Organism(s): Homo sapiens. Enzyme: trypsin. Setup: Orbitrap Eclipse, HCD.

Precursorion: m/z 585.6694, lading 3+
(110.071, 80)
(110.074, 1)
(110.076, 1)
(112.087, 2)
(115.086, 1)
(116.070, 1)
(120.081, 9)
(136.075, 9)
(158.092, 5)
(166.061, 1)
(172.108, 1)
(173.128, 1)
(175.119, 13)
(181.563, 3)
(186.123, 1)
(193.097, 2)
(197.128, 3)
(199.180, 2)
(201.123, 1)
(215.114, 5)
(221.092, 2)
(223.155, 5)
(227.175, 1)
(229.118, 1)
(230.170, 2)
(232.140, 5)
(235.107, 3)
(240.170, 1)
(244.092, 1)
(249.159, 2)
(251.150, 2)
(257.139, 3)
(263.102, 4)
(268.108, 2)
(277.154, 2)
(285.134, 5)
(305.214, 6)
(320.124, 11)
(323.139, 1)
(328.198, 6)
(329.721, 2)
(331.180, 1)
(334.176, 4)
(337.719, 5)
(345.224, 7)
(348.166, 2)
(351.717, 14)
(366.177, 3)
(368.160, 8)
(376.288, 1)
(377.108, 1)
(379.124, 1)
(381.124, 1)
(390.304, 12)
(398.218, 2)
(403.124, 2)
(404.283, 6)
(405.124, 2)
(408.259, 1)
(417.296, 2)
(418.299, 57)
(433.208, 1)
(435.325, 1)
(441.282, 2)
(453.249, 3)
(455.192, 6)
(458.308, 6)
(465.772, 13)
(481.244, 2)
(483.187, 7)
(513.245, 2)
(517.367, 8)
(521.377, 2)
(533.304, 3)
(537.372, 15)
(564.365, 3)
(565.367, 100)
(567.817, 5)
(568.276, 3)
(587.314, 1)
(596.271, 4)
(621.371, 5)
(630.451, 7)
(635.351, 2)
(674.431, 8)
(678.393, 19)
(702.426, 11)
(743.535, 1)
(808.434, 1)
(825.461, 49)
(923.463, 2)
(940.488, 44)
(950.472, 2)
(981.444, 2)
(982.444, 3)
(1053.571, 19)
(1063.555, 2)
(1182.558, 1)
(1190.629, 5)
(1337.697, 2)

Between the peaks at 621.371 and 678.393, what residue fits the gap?
A difference of 57.022 is observed; it matches glycine (G), residue mass 57.021.

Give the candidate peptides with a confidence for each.
(+304.21)-LFHIDFGYILGR
Chance of being right: 0.99

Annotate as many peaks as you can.
110.071 [H immonium]; 112.087 [R-NH3 immonium]; 120.081 [F immonium]; 136.075 [Y immonium]; 158.092 [y(1)-NH3]; 175.119 [y(1)]; 193.097 [GY-CO internal]; 199.180 [IL-CO internal]; 201.123 [ID-CO internal]; 215.114 [y(2)-NH3]; 221.092 [GY internal]; 223.155 [HI-CO internal]; 227.175 [IL internal]; 229.118 [ID internal]; 232.140 [y(2)]; 235.107 [DF-CO internal]; 249.159 [YI-CO internal]; 251.150 [HI internal]; 257.139 [FH-CO internal]; 263.102 [DF internal]; 277.154 [YI internal]; 285.134 [FH internal]; 305.214 [tag ion]; 320.124 [DFG internal]; 328.198 [y(3)-NH3]; 334.176 [GYI internal]; 345.224 [y(3)]; 351.717 [b(3)²⁺]; 366.177 [HID internal]; 368.160 [FGY internal]; 390.304 [a(1)]; 398.218 [FHI internal]; 408.259 [b(4)²⁺]; 418.299 [b(1)]; 433.208 [IDFG internal]; 441.282 [y(4)-NH3]; 458.308 [y(4)]; 465.772 [b(5)²⁺]; 481.244 [FGYI internal]; 483.187 [DFGY internal]; 513.245 [FHID internal]; 537.372 [a(2)]; 565.367 [b(2)]; 567.817 [b(7)²⁺]; 621.371 [y(5)]; 674.431 [a(3)]; 678.393 [y(6)]; 702.426 [b(3)]; 808.434 [y(7)-NH3]; 825.461 [y(7)]; 923.463 [y(8)-NH3]; 940.488 [y(8)]; 1053.571 [y(9)]; 1190.629 [y(10)]; 1337.697 [y(11)]

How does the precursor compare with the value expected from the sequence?
The calculated value is m/z 585.6686, and the resulting error is +1.3 ppm.

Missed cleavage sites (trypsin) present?
None.